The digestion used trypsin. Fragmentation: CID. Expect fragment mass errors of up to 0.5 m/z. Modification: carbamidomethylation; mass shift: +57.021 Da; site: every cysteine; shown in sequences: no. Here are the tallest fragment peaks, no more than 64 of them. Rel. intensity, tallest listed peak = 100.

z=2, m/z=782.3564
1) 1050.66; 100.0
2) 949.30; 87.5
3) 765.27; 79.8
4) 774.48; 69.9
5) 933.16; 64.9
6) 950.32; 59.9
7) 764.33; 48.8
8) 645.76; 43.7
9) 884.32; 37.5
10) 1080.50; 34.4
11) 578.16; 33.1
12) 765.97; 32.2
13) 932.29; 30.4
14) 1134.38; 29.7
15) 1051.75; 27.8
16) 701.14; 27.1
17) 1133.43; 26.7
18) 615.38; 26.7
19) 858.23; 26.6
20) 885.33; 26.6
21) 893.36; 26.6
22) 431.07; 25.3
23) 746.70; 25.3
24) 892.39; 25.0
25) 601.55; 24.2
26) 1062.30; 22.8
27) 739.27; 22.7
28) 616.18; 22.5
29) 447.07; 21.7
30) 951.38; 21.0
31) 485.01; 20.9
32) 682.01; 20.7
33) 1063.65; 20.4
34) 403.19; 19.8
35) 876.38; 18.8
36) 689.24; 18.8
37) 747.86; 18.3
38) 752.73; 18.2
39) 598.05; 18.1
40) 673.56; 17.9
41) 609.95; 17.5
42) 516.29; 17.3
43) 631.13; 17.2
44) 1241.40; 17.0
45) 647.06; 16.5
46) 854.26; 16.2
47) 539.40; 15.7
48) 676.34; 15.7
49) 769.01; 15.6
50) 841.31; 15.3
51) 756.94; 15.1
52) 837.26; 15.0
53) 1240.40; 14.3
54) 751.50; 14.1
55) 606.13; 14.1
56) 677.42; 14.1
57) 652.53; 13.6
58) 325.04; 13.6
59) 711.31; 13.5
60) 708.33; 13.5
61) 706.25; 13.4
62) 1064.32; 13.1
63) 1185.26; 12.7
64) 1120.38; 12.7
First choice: GCNVALGWQGNMEK
Est. probability: 0.99
Modifications: only the fixed ones | Matched intensity: 24% | Bond coverage: 6 of 13 | Order taken from the database: G1-V4, G10-K14
Annotation:
578.16  y5
706.25  y6
892.39  y7
949.30  y8
1062.30  y9
1133.43  y10
431.07  b4
858.23  b8
689.24  y6-NH3
932.29  y8-NH3
485.01  b5-NH3
841.31  b8-NH3
950.32  y8 isotope